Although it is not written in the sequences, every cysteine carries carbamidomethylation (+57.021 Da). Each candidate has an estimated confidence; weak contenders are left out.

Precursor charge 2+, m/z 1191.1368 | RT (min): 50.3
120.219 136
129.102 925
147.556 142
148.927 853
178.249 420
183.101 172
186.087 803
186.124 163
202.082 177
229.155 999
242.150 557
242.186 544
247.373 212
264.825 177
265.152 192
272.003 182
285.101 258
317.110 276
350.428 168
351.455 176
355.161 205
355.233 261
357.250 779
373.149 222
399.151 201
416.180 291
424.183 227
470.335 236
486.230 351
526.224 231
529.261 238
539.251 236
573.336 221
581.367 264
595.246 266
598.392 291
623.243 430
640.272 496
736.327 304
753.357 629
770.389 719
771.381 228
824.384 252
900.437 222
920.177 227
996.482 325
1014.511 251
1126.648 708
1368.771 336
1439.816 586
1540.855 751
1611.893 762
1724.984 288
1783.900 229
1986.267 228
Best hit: ANVSNGNIATAEISNDVLQLKPL (high, 99%)
Formula: C102H173N29O36
Mass error: -0.3 ppm
Cleavages seen: 12 of 22
Precursor neutral mass: 2380.259 Da
Residues the ladder does not order: A1-N2, V3-N5, G6-N7, E12-I13, S14-L18, P22-L23
Annotated peaks:
120.219 136 none
129.102 925 none
147.556 142 none
148.927 853 none
178.249 420 none
183.101 172 none
186.087 803 b2
186.124 163 none
202.082 177 int SN
229.155 999 y2
242.150 557 int LQ
242.186 544 int LK
247.373 212 none
264.825 177 none
265.152 192 none
272.003 182 none
285.101 258 none
317.110 276 int SND
350.428 168 none
351.455 176 none
355.161 205 b4-NH3
355.233 261 int LQL
357.250 779 y3
373.149 222 int SNGN
399.151 201 none
416.180 291 int SNDV
424.183 227 none
470.335 236 y4
486.230 351 b5
526.224 231 b6-NH3
529.261 238 none
539.251 236 none
573.336 221 none
581.367 264 y5-NH3
595.246 266 none
598.392 291 y5
623.243 430 none
640.272 496 b7-NH3
736.327 304 none
753.357 629 b8-NH3
770.389 719 none
771.381 228 none
824.384 252 b9-NH3
900.437 222 none
920.177 227 none
996.482 325 b11-NH3
1014.511 251 none
1126.648 708 y10
1368.771 336 y12
1439.816 586 y13
1540.855 751 y14
1611.893 762 y15
1724.984 288 y16
1783.900 229 b18
1986.267 228 none

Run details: Species: Prevotella intermedia ATCC 25611 = DSM 20706. The sample: strain: ATCC 25611. Enzyme used for proteolysis: trypsin. Mass spectrometer used: Orbitrap Fusion Lumos.